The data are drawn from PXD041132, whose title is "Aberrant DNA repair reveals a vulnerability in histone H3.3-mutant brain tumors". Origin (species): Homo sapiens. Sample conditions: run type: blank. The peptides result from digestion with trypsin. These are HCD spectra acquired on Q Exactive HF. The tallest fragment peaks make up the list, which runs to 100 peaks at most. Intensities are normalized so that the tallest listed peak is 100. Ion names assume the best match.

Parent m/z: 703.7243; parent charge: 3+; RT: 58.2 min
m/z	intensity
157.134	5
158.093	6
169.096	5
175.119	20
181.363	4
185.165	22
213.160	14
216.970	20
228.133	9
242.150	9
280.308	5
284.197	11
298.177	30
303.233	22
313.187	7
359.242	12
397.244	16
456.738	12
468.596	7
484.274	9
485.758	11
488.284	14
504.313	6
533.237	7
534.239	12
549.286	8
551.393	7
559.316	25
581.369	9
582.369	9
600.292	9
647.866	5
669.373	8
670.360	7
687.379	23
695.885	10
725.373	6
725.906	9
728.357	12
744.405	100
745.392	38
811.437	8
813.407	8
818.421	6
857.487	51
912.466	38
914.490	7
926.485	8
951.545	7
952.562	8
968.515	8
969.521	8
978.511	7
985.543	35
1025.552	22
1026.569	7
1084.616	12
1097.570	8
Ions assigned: 158.093 [y1-NH3], 175.119 [y1], 185.165 [a2], 213.160 [b2], 228.133 [int(VQ)], 242.150 [int(QL)], 313.187 [int(QK[+56.0262])], 359.242 [y2], 456.738 [b7²⁺], 484.274 [y8-H2O²⁺], 488.284 [y3], 559.316 [y4], 600.292 [b5], 669.373 [y5-H2O], 670.360 [y5-NH3], 687.379 [y5], 744.405 [y6], 811.437 [b14²⁺], 857.487 [y7], 912.466 [b7], 968.515 [y8-NH3], 969.521 [y8-NH3 iso1], 985.543 [y8], 1025.552 [b8], 1084.616 [y9]
Proposed sequence: VLEEEQK[+56.0262]LVQLGQAEK[+56.0262]R
Confidence: fairly confident
Calculated mass: 2108.1477 Da; Bond coverage: 12 of 16; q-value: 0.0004; Protein's organism: Homo sapiens; Measured neutral mass: 2108.151 Da